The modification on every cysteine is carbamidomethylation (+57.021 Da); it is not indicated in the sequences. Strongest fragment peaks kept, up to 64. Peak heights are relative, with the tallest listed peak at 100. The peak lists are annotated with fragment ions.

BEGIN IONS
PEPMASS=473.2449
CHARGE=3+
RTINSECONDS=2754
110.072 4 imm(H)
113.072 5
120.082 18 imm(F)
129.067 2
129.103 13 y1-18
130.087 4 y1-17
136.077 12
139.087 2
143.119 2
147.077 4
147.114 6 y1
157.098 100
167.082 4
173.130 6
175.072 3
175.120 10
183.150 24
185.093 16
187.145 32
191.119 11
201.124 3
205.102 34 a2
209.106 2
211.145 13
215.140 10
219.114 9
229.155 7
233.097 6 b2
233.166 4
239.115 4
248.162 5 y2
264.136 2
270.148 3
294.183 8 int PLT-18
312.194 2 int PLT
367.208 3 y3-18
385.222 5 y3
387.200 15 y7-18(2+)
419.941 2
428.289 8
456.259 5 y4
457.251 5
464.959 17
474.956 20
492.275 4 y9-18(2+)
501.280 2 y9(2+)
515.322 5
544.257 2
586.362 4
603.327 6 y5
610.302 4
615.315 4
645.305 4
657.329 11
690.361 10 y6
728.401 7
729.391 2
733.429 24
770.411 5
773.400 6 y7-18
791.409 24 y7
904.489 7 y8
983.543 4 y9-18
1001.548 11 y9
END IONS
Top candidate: TMPSPLTSFAHTK (0.99)
Mods: none; Calculated mass: 1416.7071 Da; Precursor mass error: +4.0 ppm; From protein: Kelch repeat and BTB domain-containing protein 7 (KBTBD7, Q8WVZ9); Location: 368-380; Species: Homo sapiens

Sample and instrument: The sample comes from Homo sapiens. The fragments were produced by HCD.